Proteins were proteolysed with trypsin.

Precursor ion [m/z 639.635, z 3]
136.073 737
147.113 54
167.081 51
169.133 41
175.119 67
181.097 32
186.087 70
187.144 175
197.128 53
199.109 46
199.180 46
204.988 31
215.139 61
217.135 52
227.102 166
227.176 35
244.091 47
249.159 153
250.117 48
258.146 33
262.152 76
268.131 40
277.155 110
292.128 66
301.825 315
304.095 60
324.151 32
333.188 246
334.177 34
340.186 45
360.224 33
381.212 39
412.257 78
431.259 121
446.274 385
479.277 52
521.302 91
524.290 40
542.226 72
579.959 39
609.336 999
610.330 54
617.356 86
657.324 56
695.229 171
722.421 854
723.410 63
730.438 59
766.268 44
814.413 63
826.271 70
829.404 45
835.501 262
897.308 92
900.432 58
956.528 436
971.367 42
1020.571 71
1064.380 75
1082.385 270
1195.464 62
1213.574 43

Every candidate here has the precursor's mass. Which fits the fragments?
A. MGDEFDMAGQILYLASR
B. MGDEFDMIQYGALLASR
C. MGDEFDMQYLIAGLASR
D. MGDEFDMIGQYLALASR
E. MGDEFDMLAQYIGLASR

Answer: A
Matches (b and y ions) = 14 for A, 7 for B, 7 for C, 7 for D and 7 for E.

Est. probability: 0.99
Annotation: y5+ = 609.336 | y6+ = 722.421 | imm Y = 136.073 | y4+ = 446.274 | b10+ = 1082.385 | y7+ = 835.501 | y3+ = 333.188 | b6+ = 695.229 | internal LY-CO = 249.159 | internal LY = 277.155 | b8+ = 897.308 | internal GQIL = 412.257 | y2+ = 262.152 | b10-H2O+ = 1064.380 | y9+ = 1020.571 | b7+ = 826.271 | internal GQ = 186.087 | y1+ = 175.119 | b11+ = 1195.464 | b3+ = 304.095 | internal IL-CO = 199.180 | internal IL = 227.176